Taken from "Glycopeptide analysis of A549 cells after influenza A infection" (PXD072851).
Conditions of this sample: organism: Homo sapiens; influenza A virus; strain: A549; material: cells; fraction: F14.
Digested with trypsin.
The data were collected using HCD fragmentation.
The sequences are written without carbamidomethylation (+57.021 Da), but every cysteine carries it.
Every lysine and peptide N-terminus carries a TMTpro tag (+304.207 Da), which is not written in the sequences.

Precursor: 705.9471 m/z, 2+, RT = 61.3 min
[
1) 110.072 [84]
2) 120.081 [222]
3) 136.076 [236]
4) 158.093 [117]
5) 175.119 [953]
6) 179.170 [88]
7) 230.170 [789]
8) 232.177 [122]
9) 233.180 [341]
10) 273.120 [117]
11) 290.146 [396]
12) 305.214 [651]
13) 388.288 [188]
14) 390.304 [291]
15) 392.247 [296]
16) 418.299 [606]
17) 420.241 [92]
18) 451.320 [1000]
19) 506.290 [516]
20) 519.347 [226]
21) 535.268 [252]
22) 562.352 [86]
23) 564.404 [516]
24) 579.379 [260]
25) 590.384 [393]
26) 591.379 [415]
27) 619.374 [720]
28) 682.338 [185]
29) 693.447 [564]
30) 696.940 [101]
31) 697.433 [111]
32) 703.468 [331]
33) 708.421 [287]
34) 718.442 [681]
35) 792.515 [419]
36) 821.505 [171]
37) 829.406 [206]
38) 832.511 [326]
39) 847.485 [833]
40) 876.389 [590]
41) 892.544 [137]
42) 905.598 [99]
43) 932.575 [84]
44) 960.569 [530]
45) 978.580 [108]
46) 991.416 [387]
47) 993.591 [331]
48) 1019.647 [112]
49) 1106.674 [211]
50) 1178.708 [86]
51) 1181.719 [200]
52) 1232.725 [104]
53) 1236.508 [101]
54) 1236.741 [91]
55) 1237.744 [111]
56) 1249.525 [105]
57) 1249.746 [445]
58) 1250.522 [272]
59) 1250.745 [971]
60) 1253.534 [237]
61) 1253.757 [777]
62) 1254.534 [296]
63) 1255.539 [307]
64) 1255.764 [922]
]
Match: SNIVELK
Estimated confidence: strong, 95%
Mods: only the fixed ones | Elemental formula: C51[13C]14H113N11[15N]4O18 | Share of listed intensity explained: 35% | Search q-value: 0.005 | Source protein: Uveal autoantigen with coiled-coil domains and ankyrin repeats (UACA, Q9BZF9) | Species: Homo sapiens | Order not fixed by the main ion series: none
Fragment matches: 451.320 y1+ | 847.485 b5+ | 619.374 b3+ | 718.442 b4+ | 305.214 intact tag | 693.447 y3+ | 960.569 b6+ | 506.290 b2+ | 564.404 y2+ | 792.515 y4+ | 591.379 a3+ | 392.247 b1+ | 1019.647 y6+ | 697.433 p-NH3++ | 696.940 p-H2O++ | 905.598 y5+ | 932.575 a6+